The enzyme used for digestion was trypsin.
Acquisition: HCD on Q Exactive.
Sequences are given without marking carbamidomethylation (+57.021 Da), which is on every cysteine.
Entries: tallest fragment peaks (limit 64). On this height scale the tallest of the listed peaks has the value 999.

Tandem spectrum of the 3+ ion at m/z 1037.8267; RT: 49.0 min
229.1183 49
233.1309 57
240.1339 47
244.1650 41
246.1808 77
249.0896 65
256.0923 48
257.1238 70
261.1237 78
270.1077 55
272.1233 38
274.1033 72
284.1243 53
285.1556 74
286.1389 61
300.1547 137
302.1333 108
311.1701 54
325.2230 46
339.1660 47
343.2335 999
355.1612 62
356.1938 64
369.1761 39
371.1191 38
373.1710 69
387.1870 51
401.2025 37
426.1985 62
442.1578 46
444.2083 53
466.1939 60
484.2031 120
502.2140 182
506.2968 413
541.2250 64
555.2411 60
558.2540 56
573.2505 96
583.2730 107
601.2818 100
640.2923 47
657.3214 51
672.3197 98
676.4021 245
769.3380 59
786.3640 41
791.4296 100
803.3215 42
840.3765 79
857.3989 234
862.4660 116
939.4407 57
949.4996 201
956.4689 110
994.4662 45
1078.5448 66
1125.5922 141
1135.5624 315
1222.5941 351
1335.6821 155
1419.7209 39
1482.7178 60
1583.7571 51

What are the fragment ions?
y2 +VK 246.1808
y3 +P 343.2335
y4 +Y 506.2968
y6 +GL 676.4021
y7 +N(deam) 791.4296
y8 +A 862.4660
y9 +S 949.4996
y10 +E 1078.5448
y11 +G 1135.5624
y12 +S 1222.5941
y13 +L 1335.6821
y14 +M(ox) 1482.7178
y15 +T 1583.7571
b3 +AEV 300.1547
b4 +S 387.1870
b5 +D 502.2140
b6 +V 601.2818
b7 +A 672.3197
b8 +N 786.3640
b9 +A 857.3989
b10 +V 956.4689
y3-H2O 325.2230
b4-H2O 369.1761
b5-H2O 484.2031
b6-H2O 583.2730
b8-NH3 769.3380
b9-NH3 840.3765
b10-NH3 939.4407
internal-EV 229.1183
internal-TM(ox) 249.0896
internal-DGT-H2O 256.0923
internal-ANA 257.1238
internal-YP 261.1237
internal-DGT 274.1033
internal-VSD-H2O 284.1243
internal-VAN 285.1556
internal-DVA 286.1389
internal-VSD 302.1333
internal-VANA 356.1938
internal-SDVA 373.1710
internal-VSDV 401.2025

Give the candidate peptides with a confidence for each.
- AEVSDVANAVLDGTDATM(ox)LSGESAN(deam)GLYPVK: confident

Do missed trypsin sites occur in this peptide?
There are none.

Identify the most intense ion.
You are looking at y3 at m/z 343.2335, which corresponds to the last 3 residues (PVK), charge 1+.